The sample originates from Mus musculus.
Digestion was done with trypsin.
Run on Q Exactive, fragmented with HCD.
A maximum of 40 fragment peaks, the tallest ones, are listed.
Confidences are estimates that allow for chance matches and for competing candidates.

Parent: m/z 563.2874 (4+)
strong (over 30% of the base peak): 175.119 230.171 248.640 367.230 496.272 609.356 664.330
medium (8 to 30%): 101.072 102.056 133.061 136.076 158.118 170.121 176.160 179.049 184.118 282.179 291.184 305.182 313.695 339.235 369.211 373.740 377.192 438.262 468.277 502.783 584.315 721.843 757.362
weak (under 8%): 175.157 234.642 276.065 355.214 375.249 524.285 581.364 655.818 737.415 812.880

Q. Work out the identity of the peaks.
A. 175.119 is y1, 373.740 is y4(2+), 438.262 is y5(2+), 502.783 is y6(2+), 584.315 is y7(2+), 664.330 is y8(2+), 721.843 is y9(2+), 757.362 is y10(2+), 367.230 is b1, 184.118 is b1(2+), 496.272 is b2, 248.640 is b2(2+), 609.356 is b3, 305.182 is b3(2+), 737.415 is b4, 369.211 is b4(2+), 655.818 is y8-NH3(2+), 812.880 is y11-NH3(2+), 339.235 is a1, 468.277 is a2, 581.364 is a3, 276.065 is N[Deamidated]C[Carbamidomethyl] internal, 101.072 is Q immonium, 102.056 is E immonium, 136.076 is Y immonium, 230.171 is whole tag

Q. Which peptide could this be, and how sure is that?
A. [TMT6plex]-HELQAN[Deamidated]C[Carbamidomethyl]YEEVK[TMT6plex]DR
ID confidence: 0.99

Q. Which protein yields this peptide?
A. Cofilin-1 (Cfl1, P18760), residues 133 to 146.

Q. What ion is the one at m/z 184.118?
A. Identity of m/z 184.118: b1(2+) - the first residue (H), charge 2+.